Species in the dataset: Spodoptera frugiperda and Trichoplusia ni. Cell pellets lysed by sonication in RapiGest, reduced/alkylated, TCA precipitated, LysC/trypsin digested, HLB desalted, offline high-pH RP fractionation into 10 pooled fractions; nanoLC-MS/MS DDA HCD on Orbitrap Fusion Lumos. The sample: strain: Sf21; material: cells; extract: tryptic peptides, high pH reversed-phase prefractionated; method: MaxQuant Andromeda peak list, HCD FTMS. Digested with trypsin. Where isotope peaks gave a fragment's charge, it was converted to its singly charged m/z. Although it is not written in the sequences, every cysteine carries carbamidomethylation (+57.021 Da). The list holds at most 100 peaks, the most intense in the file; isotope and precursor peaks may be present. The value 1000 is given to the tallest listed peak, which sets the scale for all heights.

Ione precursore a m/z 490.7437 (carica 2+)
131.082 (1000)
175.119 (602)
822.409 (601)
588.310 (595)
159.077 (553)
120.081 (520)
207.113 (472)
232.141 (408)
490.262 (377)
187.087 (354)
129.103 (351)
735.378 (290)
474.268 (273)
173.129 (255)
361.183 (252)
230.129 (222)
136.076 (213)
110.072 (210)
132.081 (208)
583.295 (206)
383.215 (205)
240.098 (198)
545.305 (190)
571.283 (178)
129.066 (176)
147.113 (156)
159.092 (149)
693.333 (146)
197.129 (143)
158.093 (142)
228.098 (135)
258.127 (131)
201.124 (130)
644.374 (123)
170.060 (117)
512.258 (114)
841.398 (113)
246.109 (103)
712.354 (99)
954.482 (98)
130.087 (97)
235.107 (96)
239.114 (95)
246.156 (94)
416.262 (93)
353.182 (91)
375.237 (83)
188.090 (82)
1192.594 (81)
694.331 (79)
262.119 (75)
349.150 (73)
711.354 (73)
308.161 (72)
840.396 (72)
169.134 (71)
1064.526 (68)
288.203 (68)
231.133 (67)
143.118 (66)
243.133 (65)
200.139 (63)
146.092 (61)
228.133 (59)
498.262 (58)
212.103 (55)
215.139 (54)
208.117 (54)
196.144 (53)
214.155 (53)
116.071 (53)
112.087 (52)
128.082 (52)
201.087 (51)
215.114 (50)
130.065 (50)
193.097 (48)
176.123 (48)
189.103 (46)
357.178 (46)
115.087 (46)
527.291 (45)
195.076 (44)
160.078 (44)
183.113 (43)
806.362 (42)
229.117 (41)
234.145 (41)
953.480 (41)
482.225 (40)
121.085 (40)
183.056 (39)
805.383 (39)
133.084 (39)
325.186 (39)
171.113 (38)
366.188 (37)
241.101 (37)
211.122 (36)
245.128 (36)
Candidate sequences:
  SASFNLEGR, probability 99%
Modifications: none; Elemental formula: C41H65N13O15; Error: +0.5 ppm; Bond coverage: 7 of 8; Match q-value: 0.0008; Residues the ladder does not order: S1-A2
Assigned peaks: a2+ at 131.08, y1+ at 175.12, y7+ at 822.41, y5+ at 588.31, b2+ at 159.08, immonium F at 120.08, internal-SF-CO at 207.11, y2+ at 232.14, y6+ at 735.38, y4+ at 474.27, y3+ at 361.18, y5-NH3+ at 571.28, y1-NH3+ at 158.09, b3-H2O+ at 228.10, b3+ at 246.11, internal-SF at 235.11, internal-FN at 262.12, internal-SFN at 349.15, internal-LE at 243.13, internal-NL-CO at 200.14, internal-NL at 228.13, internal-LE-CO at 215.14, internal-SF-CO M+1 at 208.12, immonium R-NH3 at 112.09, y2-NH3+ at 215.11, y1+ M+1 at 176.12, internal-NLE at 357.18, b8+ at 806.36, precursor-NH3++ at 482.23, immonium F M+1 at 121.09, y7-NH3+ at 805.38